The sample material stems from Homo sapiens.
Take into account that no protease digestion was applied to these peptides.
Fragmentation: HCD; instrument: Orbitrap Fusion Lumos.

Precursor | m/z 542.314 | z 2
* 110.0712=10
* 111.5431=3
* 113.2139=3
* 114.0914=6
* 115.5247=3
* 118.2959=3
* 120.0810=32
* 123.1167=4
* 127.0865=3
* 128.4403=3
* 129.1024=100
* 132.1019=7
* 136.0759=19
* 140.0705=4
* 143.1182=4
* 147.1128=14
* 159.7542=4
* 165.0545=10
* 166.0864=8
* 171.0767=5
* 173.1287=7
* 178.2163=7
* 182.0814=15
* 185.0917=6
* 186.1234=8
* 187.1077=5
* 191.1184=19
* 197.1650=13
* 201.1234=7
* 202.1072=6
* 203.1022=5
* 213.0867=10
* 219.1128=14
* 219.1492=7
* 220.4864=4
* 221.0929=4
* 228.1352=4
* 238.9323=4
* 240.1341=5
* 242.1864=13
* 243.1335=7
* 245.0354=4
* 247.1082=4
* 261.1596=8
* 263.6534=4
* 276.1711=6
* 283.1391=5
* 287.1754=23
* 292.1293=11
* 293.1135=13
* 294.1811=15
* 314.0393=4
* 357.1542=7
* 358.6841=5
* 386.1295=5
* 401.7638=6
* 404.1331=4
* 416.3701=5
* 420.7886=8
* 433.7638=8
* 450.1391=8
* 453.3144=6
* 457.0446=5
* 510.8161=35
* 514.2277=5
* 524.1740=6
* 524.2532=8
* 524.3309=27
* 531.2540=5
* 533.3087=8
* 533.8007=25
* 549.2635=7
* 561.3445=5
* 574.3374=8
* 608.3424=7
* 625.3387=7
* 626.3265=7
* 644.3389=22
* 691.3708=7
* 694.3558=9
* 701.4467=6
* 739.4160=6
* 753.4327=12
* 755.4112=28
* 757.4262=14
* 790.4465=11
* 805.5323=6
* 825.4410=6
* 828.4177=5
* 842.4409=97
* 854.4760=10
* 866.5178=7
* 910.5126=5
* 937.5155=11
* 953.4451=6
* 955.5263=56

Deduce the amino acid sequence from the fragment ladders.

Neutral precursor mass: 1082.613 Da, from m/z 542.314 at charge 2+.

y-ion series, C-terminus onward, starting at 19.018 (water plus a proton):
y1 147.1128: +128.0950 = K
y2 294.1811: +147.0683 = F
y ion 608.3424: +314.1613 = a gap, perhaps K + W
y ion 755.4112: +147.0688 = F
y ion 842.4409: +87.0297 = S
y ion 955.5263: +113.0854 = L/I
Beyond the last y ion, up to the whole peptide (MH+): 128.09 = K

Stepping through the b ions from the N-terminus, beginning from a proton (1.007):
b2 242.1864: +241.1791 = a gap, perhaps K + L/I
b ion 790.4465: +548.2601 = residues left unassigned
b ion 937.5155: +147.0690 = F
Last b ion to whole peptide (MH+, less water): 128.09 = K

What the steps support is KLSF{314.1613}FK; they leave the rest open. L stands for leucine or isoleucine, which have the same mass.

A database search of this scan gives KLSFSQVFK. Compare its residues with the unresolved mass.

SQV weighs 314.159, for the gap of 314.1613.
Peptide mass: 1082.612 Da (calculated).

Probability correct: 0.99
Fragment matches: Imm-F = 120.0810, y1-H2O = 129.1024, y1 = 147.1128, b2 = 242.1864, y4(2+) = 261.1596, y2-H2O = 276.1711, y2 = 294.1811, parent-H2O(2+) = 533.3087, parent-NH3(2+) = 533.8007, y5 = 608.3424, y6 = 755.4112, b7 = 790.4465, y7 = 842.4409, b8 = 937.5155, y8 = 955.5263